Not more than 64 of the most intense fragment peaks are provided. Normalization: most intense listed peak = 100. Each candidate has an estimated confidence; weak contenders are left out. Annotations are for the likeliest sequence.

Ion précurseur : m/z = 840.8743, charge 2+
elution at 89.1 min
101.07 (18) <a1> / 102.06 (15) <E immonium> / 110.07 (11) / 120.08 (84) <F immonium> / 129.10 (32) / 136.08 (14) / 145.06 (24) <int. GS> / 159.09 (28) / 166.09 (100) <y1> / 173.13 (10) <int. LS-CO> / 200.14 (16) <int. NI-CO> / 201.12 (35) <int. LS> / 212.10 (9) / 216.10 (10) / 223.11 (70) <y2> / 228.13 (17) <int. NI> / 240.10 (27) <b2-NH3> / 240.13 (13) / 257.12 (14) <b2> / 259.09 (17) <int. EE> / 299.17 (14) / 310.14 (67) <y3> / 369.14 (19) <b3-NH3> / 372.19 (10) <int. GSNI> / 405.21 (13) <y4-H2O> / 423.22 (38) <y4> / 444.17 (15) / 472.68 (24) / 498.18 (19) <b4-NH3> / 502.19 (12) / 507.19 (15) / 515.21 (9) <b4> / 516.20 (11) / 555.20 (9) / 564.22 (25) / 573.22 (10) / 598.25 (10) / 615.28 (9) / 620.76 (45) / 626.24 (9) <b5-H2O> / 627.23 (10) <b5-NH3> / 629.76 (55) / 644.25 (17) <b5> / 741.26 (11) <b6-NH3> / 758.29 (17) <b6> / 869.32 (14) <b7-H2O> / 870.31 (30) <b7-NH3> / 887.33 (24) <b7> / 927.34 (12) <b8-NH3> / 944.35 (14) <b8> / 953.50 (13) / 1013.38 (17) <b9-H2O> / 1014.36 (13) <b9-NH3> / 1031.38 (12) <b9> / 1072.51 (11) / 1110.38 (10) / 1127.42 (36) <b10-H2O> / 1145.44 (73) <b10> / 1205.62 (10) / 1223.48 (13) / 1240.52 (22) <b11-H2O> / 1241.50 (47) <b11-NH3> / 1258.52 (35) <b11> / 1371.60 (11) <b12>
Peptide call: QQEEENEGSNILSGF (firm)
Modifications: none | Monoisotopic mass: 1679.7275 Da | Mass error: +3.9 ppm | Explained intensity: 71% | Bond coverage: 12 of 14 | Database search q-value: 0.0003 | Precursor neutral mass: 1679.734 Da | Residues the ladder does not order: none

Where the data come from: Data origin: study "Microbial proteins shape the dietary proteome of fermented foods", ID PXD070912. Sample conditions: material: tempeh; extract: SDS lysate, S-Trap tryptic peptides. Protease for the digest: trypsin. The instrument was Orbitrap Exploris 480, and the fragmentation method was HCD.